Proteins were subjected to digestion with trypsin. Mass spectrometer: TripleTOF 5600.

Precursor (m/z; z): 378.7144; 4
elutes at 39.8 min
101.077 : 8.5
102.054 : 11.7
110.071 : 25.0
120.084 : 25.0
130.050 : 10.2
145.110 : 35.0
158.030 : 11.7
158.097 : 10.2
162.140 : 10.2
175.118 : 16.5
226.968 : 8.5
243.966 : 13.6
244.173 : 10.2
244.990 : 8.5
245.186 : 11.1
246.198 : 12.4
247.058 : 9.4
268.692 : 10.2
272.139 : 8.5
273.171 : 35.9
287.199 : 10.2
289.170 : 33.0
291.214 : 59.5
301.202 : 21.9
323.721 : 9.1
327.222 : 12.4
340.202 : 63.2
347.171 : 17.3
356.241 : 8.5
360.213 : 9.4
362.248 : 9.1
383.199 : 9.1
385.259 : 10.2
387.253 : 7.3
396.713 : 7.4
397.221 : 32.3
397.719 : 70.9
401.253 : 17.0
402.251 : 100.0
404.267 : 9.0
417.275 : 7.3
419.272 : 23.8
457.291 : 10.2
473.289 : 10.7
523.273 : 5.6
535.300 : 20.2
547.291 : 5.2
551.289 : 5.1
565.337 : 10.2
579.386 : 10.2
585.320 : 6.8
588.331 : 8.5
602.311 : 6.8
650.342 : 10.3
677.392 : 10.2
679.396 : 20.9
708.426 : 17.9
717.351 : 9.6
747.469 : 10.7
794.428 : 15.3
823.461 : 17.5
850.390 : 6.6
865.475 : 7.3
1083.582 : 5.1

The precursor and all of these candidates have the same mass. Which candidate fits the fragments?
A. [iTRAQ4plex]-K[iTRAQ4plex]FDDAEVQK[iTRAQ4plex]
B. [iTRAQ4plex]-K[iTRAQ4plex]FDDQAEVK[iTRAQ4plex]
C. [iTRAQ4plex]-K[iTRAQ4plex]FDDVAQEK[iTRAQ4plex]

Option: A; peptide: [iTRAQ4plex]-K[iTRAQ4plex]FDDAEVQK[iTRAQ4plex].

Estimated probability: 0.99
Assigned peaks: imm E (102.054), imm F (120.084), cleaved tag (145.110), y1 (291.214), b3^2 (340.202), b4^2 (397.719), y2-17 (402.251), y2 (419.272), b7^2 (547.291), b8-18^2 (602.311), b3 (679.396), b4 (794.428), b5 (865.475)